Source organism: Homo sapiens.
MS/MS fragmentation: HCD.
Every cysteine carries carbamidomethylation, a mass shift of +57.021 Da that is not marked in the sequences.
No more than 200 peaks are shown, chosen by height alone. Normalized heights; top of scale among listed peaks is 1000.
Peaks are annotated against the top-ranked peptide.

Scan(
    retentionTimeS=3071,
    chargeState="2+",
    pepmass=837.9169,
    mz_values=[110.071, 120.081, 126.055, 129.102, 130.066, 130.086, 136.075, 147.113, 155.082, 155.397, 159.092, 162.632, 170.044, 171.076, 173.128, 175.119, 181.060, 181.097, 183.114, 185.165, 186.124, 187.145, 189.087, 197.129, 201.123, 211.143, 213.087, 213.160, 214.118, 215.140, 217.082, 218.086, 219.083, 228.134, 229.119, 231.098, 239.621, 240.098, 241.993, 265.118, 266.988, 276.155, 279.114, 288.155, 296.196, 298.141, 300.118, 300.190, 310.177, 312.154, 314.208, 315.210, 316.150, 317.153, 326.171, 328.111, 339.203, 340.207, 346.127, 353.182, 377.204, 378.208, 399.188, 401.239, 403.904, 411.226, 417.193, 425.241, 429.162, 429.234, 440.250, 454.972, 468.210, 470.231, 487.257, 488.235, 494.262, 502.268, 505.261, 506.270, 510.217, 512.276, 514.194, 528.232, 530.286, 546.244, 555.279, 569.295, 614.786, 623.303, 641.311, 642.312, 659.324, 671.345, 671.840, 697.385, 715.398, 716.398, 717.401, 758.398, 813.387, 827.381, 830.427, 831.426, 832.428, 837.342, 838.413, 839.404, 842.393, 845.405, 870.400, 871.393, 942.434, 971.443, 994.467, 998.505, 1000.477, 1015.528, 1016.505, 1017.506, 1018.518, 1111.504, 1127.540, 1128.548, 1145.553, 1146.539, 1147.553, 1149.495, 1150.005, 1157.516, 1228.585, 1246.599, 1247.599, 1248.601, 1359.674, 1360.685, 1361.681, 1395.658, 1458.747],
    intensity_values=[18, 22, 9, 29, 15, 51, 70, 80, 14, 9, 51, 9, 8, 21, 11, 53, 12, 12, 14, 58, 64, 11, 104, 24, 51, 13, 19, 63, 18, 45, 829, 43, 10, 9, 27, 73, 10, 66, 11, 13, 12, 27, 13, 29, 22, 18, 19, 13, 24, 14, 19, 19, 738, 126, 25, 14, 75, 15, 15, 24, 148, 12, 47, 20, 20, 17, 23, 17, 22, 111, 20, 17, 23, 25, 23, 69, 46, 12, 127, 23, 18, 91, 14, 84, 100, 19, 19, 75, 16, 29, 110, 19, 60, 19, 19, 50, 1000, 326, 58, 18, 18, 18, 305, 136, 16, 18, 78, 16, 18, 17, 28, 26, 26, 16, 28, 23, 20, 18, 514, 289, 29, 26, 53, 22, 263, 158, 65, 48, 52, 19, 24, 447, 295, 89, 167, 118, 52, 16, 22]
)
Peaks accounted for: y1-18 129.102, y1-17 130.086, y1 147.113, W immonium 159.092, int(VL-28) 185.165, int(LT-28) 187.145, a2 189.087, int(LT-18) 197.129, int(EV-28) 201.123, int(PL) 211.143, int(DP) 213.087, int(VL) 213.160, int(LT) 215.140, b2 217.082, b2 isotope 218.086, int(EV) 229.119, int(TE) 231.098, y2 276.155, a3 288.155, int(VLT-18) 296.196, b3-18 298.141, int(VLT) 314.208, b3 316.150, b3 isotope 317.153, int(DPL) 326.171, int(PLQ) 339.203, int(PLQ) isotope 340.207, y3 377.204, y3 isotope 378.208, a4 401.239, b4-18 411.226, b4 429.234, int(PLQT) 440.250, y4-17 488.235, y4 505.261, b5-18 512.276, b5 530.286, int(PLQTE) 569.295, b6-18 641.311, b6-18 isotope 642.312, b6 659.324, y11-18^2+ 671.345, y11-18^2+ isotope 671.840, y6-18 697.385, y6 715.398, y6 isotope 716.398, y6 2nd isotope 717.401, y7 830.427, y7 isotope 831.426, y7 2nd isotope 832.428, b7 845.405, y8 1016.505, y8 isotope 1017.506, y8 2nd isotope 1018.518, y9-18 1127.540, y9-18 isotope 1128.548, y9 1145.553, y10-18 1228.585, y10 1246.599, y10 isotope 1247.599, y10 2nd isotope 1248.601, y11 1359.674, y11 isotope 1360.685, y11 2nd isotope 1361.681, y12 1458.747
ID: SEVLTEWDPLQTEK
Certainty: almost certain
Also possible: none close
Modified residues: none | Mass error: +2.6 ppm | Source protein: Intraflagellar transport protein 43 homolog (IFT43, Q96FT9) | Protein positions: 185-198 | Organism: Homo sapiens | Observed mass: 1673.819 Da | Residues whose order the peaks leave open: S1-E2, P9-L10